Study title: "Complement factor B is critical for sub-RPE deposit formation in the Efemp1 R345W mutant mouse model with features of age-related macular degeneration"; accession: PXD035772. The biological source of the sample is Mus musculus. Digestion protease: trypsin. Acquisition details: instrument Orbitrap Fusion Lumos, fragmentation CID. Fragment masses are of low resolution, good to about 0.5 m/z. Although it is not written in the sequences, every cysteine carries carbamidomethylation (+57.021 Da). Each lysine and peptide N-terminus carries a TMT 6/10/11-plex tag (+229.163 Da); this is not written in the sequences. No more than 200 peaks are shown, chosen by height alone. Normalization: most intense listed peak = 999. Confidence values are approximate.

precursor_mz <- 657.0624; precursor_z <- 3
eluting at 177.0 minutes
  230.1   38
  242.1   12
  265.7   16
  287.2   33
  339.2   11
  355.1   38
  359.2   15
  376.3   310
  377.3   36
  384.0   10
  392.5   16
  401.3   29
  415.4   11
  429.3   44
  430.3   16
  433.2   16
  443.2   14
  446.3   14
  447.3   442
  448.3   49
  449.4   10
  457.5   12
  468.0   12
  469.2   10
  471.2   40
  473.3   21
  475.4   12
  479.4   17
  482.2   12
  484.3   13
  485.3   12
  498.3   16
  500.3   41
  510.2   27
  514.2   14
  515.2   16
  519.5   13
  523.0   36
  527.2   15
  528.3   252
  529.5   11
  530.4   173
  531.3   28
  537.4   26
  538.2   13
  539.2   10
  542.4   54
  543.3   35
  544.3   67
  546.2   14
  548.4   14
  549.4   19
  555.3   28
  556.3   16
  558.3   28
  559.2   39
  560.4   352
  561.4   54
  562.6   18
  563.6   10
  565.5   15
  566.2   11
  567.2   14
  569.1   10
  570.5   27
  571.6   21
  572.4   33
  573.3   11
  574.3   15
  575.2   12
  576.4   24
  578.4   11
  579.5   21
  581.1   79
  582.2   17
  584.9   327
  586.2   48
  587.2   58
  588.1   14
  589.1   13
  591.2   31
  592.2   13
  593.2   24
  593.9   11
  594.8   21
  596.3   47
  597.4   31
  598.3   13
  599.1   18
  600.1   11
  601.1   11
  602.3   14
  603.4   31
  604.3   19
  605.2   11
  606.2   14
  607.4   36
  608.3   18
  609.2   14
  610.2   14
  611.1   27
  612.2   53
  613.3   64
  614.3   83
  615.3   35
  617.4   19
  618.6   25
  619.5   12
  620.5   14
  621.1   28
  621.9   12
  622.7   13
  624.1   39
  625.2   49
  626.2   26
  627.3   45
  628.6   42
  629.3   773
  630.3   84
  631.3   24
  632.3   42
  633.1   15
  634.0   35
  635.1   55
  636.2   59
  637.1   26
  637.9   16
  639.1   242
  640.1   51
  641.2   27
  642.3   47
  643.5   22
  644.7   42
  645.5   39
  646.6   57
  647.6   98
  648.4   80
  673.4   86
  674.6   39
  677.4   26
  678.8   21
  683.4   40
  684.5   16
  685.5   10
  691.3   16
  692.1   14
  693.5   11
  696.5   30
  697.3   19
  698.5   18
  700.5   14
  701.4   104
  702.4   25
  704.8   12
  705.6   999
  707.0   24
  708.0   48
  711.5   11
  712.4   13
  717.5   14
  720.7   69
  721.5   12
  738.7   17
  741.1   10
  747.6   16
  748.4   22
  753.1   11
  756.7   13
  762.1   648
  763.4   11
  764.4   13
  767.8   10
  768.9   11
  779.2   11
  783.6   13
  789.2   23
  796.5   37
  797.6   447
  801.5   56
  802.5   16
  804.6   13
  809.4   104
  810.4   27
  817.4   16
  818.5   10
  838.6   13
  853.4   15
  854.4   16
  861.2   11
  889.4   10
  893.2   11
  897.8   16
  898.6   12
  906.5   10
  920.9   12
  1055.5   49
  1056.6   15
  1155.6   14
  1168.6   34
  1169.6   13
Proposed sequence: EAALSPEQIQILAK
Est. probability: 99%
Next best: n/a
Mods: only the fixed ones | Chemical formula: C83[13C]8H155N19[15N]2O26 | Intensity explained: 47% | Bond coverage: 7 of 13 | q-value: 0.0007 | Source protein: Transcription regulator protein BACH1 (Bach1, P97302) | Residues: 630-643 | Organism: Mus musculus | Measured neutral mass: 1968.165 Da | Order taken from the database: E1-L4, P6-Q8, Q10-I11
Annotation:
m/z 376.3: y1
m/z 377.3: y1 M+1
m/z 429.3: y2-H2O
m/z 447.3: y2
m/z 448.3: y2 M+1
m/z 473.3: a3
m/z 528.3: b8^2+
m/z 542.4: y3-H2O
m/z 560.4: y3
m/z 561.4: y3 M+1
m/z 584.9: b9^2+
m/z 614.3: b4
m/z 615.3: b4 M+1
m/z 673.4: y4 or a5
m/z 683.4: b5-H2O
m/z 684.5: b5-H2O M+1
m/z 701.4: b5
m/z 702.4: b5 M+1
m/z 705.6: b11^2+
m/z 762.1: b12^2+
m/z 797.6: b13^2+
m/z 801.5: y5
m/z 802.5: y5 M+1
m/z 1055.5: b8
m/z 1056.6: b8 M+1
m/z 1168.6: b9
m/z 1169.6: b9 M+1